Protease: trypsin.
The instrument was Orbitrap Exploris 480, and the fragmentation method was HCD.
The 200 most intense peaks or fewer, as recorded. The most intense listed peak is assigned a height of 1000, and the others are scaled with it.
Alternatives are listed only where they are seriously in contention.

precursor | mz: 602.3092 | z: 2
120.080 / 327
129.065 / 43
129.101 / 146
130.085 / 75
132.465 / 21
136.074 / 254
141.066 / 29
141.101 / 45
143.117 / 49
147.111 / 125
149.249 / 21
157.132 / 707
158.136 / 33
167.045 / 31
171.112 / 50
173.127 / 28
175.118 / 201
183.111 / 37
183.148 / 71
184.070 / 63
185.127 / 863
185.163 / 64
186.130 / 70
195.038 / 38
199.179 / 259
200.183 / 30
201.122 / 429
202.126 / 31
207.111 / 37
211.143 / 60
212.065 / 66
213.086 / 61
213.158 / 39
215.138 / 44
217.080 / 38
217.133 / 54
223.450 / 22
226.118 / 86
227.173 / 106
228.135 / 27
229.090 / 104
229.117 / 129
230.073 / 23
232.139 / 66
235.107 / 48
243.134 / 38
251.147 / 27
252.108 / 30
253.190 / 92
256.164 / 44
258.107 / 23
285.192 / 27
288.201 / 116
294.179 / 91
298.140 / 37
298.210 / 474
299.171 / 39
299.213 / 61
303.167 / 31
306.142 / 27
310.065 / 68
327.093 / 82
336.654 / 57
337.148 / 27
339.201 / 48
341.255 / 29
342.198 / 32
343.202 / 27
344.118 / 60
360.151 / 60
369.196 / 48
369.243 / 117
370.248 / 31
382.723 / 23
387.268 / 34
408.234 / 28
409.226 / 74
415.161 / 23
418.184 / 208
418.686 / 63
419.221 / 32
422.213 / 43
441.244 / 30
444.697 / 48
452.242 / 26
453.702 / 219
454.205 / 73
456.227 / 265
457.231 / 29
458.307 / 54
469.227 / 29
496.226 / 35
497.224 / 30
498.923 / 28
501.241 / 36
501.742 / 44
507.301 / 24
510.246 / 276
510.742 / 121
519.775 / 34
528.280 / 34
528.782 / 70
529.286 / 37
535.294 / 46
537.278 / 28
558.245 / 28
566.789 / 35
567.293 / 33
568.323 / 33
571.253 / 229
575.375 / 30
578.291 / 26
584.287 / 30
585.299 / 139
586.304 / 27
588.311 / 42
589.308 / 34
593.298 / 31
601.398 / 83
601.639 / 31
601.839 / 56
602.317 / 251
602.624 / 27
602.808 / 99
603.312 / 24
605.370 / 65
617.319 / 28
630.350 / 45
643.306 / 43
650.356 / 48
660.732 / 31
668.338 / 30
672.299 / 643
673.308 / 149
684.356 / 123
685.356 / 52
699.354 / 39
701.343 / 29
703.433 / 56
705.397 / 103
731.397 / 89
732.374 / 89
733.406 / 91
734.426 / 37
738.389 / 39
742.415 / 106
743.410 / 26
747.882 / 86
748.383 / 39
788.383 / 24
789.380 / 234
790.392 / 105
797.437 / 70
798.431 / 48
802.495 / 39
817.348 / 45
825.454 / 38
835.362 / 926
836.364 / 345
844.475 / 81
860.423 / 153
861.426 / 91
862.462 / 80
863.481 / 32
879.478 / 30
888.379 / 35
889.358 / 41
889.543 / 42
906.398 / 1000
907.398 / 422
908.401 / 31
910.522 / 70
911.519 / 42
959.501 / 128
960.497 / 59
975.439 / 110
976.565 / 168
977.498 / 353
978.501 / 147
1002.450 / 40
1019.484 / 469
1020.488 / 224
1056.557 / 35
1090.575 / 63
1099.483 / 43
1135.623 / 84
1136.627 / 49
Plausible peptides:
#1 ALLAYTDSHGR, almost certain, 99%
Mods: none; Calculated mass: 1202.6044 Da; Precursor error: -0.4 ppm; Precursor neutral mass: 1202.604 Da
Fragment matches: 136.074 immonium Y, 157.132 a2+, 158.136 a2+ M+1, 175.118 y1+, 185.127 b2+, 186.130 b2+ M+1, 199.179 int. LL-CO, 200.183 int. LL-CO M+1, 207.111 int. AY-CO, 217.080 int. TD, 227.173 int. LL, 232.139 y2+, 235.107 int. AY, 298.210 b3+, 299.213 b3+ M+1, 336.654 y6++, 369.196 y3+, 369.243 b4+, 370.248 b4+ M+1, 418.184 y7++, 418.686 y7++ M+1, 444.697 y8-H2O++, 453.702 y8++, 454.205 y8++ M+1, 456.227 y4+, 457.231 y4+ M+1, 501.241 y9-H2O++, 501.742 y9-H2O++ M+1, 510.246 y9++, 566.789 y10++, 567.293 y10++ M+1, 571.253 y5+, 593.298 parent-H2O++, 672.299 y6+, 673.308 y6+ M+1, 817.348 y7-H2O+, 835.362 y7+, 836.364 y7+ M+1, 906.398 y8+, 907.398 y8+ M+1, 908.401 y8+ M+2, 1002.450 y9-NH3+, 1019.484 y9+, 1020.488 y9+ M+1